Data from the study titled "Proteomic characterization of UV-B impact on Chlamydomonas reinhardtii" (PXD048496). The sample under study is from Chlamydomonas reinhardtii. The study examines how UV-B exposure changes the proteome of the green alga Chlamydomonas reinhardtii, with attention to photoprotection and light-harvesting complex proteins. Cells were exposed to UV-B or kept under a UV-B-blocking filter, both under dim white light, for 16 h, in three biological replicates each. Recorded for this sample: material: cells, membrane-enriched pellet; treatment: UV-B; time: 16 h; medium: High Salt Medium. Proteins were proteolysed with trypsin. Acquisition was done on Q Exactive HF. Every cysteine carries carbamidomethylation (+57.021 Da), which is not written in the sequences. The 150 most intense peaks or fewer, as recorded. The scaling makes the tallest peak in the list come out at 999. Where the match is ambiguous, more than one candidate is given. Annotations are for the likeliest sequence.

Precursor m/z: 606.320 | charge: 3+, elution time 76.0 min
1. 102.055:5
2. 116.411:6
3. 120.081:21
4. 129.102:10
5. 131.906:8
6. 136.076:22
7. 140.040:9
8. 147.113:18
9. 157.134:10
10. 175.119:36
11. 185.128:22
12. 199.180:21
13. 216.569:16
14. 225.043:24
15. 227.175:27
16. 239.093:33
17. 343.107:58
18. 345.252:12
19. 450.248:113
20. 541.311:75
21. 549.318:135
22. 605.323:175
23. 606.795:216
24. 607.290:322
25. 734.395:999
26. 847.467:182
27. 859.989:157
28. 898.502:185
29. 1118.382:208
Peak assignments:
  175.119 y1 +R
  450.248 y4 +GAF
  549.318 y5 +V
  734.395 y8 +GGA
  847.467 y9 +L
  227.175 b2 +LL
  199.180 a2
  157.134 int(LA-28)
  185.128 int(LA)
  102.055 imm(E)
  120.081 imm(F)
Assignment: LLAADEEEVLGGAVGAFR [0.90]
Elemental formula: C80H129N21O27
Order not fixed by the main ion series: A3-V9, G11-A13, G15-F17